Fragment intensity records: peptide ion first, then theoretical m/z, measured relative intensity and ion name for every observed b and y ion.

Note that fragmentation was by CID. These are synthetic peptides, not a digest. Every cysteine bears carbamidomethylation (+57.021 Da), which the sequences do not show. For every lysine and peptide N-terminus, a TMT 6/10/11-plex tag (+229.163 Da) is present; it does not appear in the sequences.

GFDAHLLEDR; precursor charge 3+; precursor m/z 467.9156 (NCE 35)
782.4155(1)(y6) 757.3831(5)(b5) 645.3566(60)(y5) 620.3242(43)(b4) 614.3140(20)(b9 2+)
558.2776(2)(y9 2+) 556.8005(25)(b8 2+) 549.2870(100)(b3) 532.2725(55)(y4) 492.2792(9)(b7 2+)
435.7372(39)(b6 2+) 427.2299(93)(y7 2+) 419.1885(15)(y3) 391.7114(16)(y6 2+) 379.1952(85)(b5 2+)
323.1819(2)(y5 2+) 290.1459(19)(y2) 210.0979(1)(y3 2+) 175.1190(9)(y1)

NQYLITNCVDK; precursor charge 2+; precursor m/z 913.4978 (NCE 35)
1482.7823(9)(y10) 1450.7197(70)(b10) 1354.7238(24)(y9) 1335.6929(11)(b9) 1236.6244(7)(b8)
1191.6605(37)(y8) 1078.5764(63)(y7) 1076.5938(18)(b7) 965.4924(100)(y6) 962.5508(25)(b6)
864.4446(35)(y5) 861.5032(86)(b5) 750.4017(34)(y4) 748.4191(95)(b4) 635.3350(58)(b3)
590.3711(11)(y3) 491.3027(21)(y2) 472.2717(33)(b2) 376.2757(98)(y1) 344.2131(18)(b1)

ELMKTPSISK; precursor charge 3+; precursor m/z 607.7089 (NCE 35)
1061.6429(7)(b5) 960.5953(2)(b4) 861.5243(18)(y6) 760.4766(89)(y5) 731.9570(68)(y9 2+)
723.4255(11)(b9 2+) 679.9095(18)(b8 2+) 675.4150(27)(y8 2+) 663.4238(11)(y4) 623.3675(30)(b7 2+)
609.8947(5)(y7 2+) 579.8515(5)(b6 2+) 576.3918(23)(y3) 531.3251(100)(b5 2+) 480.8013(55)(b4 2+)
472.2969(20)(b2) 463.3078(30)(y2) 380.7419(2)(y5 2+) 376.2757(14)(y1) 359.2128(23)(b1)